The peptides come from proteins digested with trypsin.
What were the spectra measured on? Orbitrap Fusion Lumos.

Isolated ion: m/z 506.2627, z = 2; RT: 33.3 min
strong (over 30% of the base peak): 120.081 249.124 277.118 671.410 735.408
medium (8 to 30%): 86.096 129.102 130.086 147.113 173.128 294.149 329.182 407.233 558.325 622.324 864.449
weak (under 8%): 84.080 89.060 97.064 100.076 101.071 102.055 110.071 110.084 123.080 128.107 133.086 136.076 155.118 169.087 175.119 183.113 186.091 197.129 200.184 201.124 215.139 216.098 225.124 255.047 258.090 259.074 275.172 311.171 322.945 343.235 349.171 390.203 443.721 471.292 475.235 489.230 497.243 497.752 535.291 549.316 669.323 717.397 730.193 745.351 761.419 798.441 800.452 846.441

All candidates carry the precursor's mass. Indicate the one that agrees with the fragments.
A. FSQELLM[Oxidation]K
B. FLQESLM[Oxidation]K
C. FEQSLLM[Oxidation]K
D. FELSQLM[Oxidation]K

Answer D: FELSQLM[Oxidation]K. b and y ion matches: 4 for A, 4 for B, 6 for C and 9 for D.

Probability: 99%
What each peak is: 84.080 (Imm-K-17), 86.096 (Imm-L/I), 101.071 (Imm-Q), 102.055 (Imm-E), 120.081 (Imm-F), 129.102 (y1-18), 130.086 (y1-17), 147.113 (y1), 173.128 (internal LS-28), 183.113 (internal LS-18), 201.124 (internal LS), 216.098 (internal SQ), 249.124 (a2), 277.118 (b2), 294.149 (y2), 311.171 (internal LSQ-18), 329.182 (internal LSQ), 343.235 (y3-64), 390.203 (b3), 407.233 (y3), 471.292 (y4-64), 497.752 (parent-17^2+), 535.291 (y4), 558.325 (y5-64), 622.324 (y5), 671.410 (y6-64), 717.397 (y6-18), 735.408 (y6), 800.452 (y7-64), 846.441 (y7-18), 864.449 (y7)